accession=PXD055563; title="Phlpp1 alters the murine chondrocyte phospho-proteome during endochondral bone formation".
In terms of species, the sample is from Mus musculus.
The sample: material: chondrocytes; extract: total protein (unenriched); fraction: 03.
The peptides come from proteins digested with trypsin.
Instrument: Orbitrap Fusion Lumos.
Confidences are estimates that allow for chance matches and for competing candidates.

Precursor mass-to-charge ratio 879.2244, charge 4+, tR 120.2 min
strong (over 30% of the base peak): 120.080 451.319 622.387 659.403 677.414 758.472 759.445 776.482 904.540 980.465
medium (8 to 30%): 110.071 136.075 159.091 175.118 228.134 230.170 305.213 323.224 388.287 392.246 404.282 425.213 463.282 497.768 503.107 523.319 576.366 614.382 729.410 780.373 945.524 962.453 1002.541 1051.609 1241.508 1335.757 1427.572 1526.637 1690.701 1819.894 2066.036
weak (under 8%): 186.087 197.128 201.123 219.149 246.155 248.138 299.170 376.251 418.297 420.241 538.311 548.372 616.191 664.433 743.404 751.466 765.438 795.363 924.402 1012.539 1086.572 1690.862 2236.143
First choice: [TMTpro]-SALTVQFVQGIFVEK[TMTpro]YDPTIEDSYR - high
PTMs: a TMTpro tag on the N-terminus and a TMTpro tag on K15
Bonds covered: 15 of 24
Order taken from the database: V8-Q9, F12-V13, K15-D17, P18-D22, S23-Y24
Assignments:
| m/z | ion |
|---|---|
| 980.465 | y8 |
| 677.414 | b4 |
| 659.403 | b4-H2O |
| 904.540 | b6 |
| 120.080 | imm. F |
| 776.482 | b5 |
| 758.472 | b5-H2O |
| 576.366 | b3 |
| 305.213 | intact tag |
| 425.213 | y3 |
| 1051.609 | b7 |
| 136.075 | imm. Y |
| 175.118 | y1 |
| 228.134 | internal-VQ |
| 2066.036 | y14 |
| 463.282 | b2 |
| 392.246 | b1 |
| 1335.757 | b10 |
| 1819.894 | y12 |
| 962.453 | y8-H2O |
| 201.123 | internal-TV |
| 548.372 | a3 |
| 2236.143 | y16 |
| 1690.862 | y11 |
| 186.087 | internal-QG |
| 299.170 | internal-QGI |
Likely co-fragmented peptide: [TMTpro]-AFVHWYVGEGMEEGEFSEAR, charge 3, m/z 878.75; its peaks: y2 246.155, b2 523.319, b3 622.387, b4 759.445, y7 795.363, y8 924.402, b5 945.524, y11 1241.508, y13 1427.572, y14 1526.637